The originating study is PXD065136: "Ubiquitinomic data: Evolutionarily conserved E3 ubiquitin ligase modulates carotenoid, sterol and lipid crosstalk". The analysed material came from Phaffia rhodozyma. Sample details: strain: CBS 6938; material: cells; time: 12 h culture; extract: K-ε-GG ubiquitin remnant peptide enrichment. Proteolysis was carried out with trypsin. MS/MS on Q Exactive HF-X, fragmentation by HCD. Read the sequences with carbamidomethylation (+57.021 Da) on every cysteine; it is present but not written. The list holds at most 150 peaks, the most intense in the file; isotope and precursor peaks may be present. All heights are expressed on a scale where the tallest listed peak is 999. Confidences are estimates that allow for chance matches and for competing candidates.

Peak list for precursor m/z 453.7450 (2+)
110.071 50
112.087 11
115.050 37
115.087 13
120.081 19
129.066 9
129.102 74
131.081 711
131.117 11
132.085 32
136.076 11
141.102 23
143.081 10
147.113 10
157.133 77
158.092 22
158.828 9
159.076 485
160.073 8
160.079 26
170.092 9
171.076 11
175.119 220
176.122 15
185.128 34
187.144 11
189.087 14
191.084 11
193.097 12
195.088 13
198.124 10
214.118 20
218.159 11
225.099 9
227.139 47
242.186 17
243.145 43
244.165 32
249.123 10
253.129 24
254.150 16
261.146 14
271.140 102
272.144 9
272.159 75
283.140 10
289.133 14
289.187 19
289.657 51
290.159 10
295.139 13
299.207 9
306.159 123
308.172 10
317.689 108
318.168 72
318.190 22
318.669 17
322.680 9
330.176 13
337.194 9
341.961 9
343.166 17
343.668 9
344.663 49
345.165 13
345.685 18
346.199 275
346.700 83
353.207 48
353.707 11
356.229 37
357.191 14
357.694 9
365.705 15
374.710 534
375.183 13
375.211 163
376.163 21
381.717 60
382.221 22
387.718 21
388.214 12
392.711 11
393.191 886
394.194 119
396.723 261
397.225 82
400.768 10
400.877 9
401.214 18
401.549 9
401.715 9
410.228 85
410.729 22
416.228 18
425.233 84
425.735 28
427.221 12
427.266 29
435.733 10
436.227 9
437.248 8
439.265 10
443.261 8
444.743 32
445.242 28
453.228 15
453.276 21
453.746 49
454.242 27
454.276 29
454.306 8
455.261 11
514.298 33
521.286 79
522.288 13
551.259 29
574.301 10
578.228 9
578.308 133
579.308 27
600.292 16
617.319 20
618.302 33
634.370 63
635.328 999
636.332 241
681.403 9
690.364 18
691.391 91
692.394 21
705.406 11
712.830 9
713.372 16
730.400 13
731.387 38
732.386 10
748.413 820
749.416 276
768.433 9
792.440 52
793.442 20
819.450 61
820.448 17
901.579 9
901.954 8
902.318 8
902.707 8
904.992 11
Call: SALK[GG]SMR
Match confidence: confident
Mods: a diglycine remnant of ubiquitin on K4 | Theoretical neutral mass: 905.4753 Da | Intensity explained: 69% | Bonds covered: 6 of 6 | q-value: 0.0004 | Protein match: 60s ribosomal protein l30 (A0A0F7SJ26) | Species: Phaffia rhodozyma | Stretches of unproven order: none
Peak labels: y4 635.328, y3 393.191, y5 748.413, a2 131.081, y5++ 374.710, b2 159.076, y5 13C 749.416, y4 13C 636.332, y1 175.119, y5++ 13C 375.211, y2 306.159, y3 13C 394.194, y6++ 410.228, internal-AL-CO 157.133, b3 272.159, y4++ 318.168, y6 819.450, parent++ 453.746, y5-NH3 731.387, internal-LK[GG] 356.229, internal-AL 185.128, y4-NH3 618.302, b4 514.298, a2 13C 132.085, parent-H2O++ 444.743, a3 244.165, internal-ALK[GG] 427.266, parent-H2O++ 13C 445.242, b2 13C 160.079, y6++ 13C 410.729, y1-NH3 158.092, y3-NH3 376.163, y4-H2O 617.319, y4++ 13C 318.669, y6 13C 820.448, b3-H2O 254.150, y1 13C 176.122, y5-H2O++ 365.705, y2-NH3 289.133, y3-H2O 375.183, internal-K[GG]S 330.176, y5-H2O 730.400, R-NH3 immonium 112.087, internal-LK[GG]SM 574.301, y5-NH3 13C 732.386, internal-LK[GG]S 443.261